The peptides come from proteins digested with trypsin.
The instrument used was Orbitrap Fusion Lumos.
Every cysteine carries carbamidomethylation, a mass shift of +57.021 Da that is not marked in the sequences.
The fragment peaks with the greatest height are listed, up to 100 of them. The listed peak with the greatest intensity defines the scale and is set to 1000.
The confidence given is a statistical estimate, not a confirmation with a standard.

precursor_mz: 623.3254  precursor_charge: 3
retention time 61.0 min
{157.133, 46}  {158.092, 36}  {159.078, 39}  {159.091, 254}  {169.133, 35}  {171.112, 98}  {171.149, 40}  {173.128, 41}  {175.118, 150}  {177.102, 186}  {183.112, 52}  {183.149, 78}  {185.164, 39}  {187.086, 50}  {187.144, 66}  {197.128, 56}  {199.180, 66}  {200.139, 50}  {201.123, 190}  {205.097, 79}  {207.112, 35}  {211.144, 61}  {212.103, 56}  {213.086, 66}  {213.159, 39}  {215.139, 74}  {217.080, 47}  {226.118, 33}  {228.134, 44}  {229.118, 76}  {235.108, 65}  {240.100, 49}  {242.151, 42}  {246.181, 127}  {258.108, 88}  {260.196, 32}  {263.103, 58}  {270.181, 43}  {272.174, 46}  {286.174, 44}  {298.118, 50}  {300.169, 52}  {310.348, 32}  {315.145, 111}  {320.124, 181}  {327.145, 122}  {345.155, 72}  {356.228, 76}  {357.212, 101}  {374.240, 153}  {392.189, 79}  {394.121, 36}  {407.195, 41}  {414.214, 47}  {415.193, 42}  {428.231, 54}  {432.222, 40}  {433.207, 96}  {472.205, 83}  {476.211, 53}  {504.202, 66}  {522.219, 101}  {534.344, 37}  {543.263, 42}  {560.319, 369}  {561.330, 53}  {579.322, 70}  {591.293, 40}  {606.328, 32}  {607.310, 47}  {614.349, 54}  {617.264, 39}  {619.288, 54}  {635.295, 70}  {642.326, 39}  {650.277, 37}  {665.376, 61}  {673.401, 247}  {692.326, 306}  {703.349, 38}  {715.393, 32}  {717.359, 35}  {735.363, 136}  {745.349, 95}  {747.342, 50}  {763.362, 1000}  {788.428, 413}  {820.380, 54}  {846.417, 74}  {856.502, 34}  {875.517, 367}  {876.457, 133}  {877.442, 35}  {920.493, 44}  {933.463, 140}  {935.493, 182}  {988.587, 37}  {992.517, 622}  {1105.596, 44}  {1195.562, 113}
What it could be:
* KYDDIGAIGFDLWQVK [secure, 99%]
Mods: none
Formula: C88H130N20O25
Calculated mass: 1866.9516 Da
Precursor error: +1.5 ppm
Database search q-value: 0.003
Observed mass: 1866.954 Da
Residues whose order the peaks leave open: K1-D3, V15-K16
Assigned peaks:
mz,ion
159.091,immonium W
171.112,internal IG
177.102,internal GF-CO
200.139,internal QV-CO
201.123,internal DI-CO
205.097,internal GF
228.134,internal QV
229.118,internal DI
235.108,internal FD-CO
242.151,internal IGA
246.181,y2
263.103,internal FD
272.174,internal LW-CO
300.169,internal LW
315.145,internal WQ
320.124,internal GFD
356.228,y3-H2O
357.212,y3-NH3
374.240,y3
394.121,internal YDD
407.195,b3
414.214,internal WQV
428.231,internal LWQ
433.207,internal IGFD
522.219,b4
560.319,y4
607.310,a5
635.295,b5
673.401,y5
692.326,b6
735.363,a7
745.349,b7-H2O
763.362,b7
788.428,y6
933.463,b9
935.493,y7
992.517,y8
1105.596,y9
1195.562,b11